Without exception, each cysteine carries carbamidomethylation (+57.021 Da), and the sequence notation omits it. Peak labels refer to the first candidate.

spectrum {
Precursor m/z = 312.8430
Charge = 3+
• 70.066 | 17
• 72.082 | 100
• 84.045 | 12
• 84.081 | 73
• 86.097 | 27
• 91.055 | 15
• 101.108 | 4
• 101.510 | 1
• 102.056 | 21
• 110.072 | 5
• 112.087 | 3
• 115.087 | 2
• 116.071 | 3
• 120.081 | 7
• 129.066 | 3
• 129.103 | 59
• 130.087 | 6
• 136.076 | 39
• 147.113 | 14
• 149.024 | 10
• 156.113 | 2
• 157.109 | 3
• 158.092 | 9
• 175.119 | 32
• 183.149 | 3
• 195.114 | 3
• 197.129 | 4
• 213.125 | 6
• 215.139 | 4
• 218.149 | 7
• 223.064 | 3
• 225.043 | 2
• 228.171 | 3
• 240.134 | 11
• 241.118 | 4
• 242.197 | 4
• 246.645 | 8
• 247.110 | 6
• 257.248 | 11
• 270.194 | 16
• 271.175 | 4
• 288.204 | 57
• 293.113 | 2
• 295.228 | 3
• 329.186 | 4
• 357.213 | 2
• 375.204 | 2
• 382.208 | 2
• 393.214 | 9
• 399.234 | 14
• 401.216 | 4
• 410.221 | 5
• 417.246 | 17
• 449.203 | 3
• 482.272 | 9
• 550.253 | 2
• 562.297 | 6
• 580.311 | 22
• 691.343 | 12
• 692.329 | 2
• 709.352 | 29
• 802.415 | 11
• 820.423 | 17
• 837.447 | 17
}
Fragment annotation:
- y1 +R, 175.119
- y2 +L, 288.204
- y3 +E, 417.246
- y4 +Y, 580.311
- y5 +E, 709.352
- y6 +K, 837.447
- b2 +VK, 228.171
- b3 +E, 357.213
- y1-H2O, 157.109
- y1-NH3, 158.092
- y2-H2O, 270.194
- y2-NH3, 271.175
- y3-H2O, 399.234
- y4-H2O, 562.297
- y5-H2O, 691.343
- y5-NH3, 692.329
- y6-NH3, 820.423
- y6-H2O²⁺, 410.221
- int(EY), 293.113
- int(KEYE), 550.253
- V immonium, 72.082
- E-H2O immonium, 84.045
- K-NH3 immonium, 84.081
- L/I immonium, 86.097
- K immonium, 101.108
- E immonium, 102.056
- R-NH3 immonium, 112.087
- Y immonium, 136.076
Sequence: VKEYELR, 99%
Formula: C42H69N11O13; Calculated monoisotopic mass: 935.5076 Da; Precursor error: -0.5 ppm; Neutral mass: 935.507 Da

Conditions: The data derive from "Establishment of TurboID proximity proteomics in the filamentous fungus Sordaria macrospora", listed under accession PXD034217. Source organism: Sordaria macrospora. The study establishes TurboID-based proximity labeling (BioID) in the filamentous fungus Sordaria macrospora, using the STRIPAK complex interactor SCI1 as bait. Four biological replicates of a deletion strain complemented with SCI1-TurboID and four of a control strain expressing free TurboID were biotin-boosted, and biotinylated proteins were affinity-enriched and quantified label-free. Mycelium ground in liquid nitrogen, lysed, SDS-denatured; biotinylated proteins enriched on Strep-Tactin Sepharose, short SDS-PAGE, in-gel trypsin digest, C18 StageTips; nanoLC C18 50 cm, Q Exactive HF, HCD, label-free quantification (MaxQuant). Conditions of this sample: material: mycelium; medium: Sordaria Westergaard's medium with 50 nM biotin and 40 mg/L arginine; time: 4 days growth; treatment: biotin boost 10 µM, 30 min; extract: biotin affinity purification (Strep-Tactin). Enzymatic digestion was performed using trypsin. Spectrometer: Q Exactive HF. These are deconvoluted peaks, so an ion of higher charge, the precursor included, can appear at its 1+ m/z.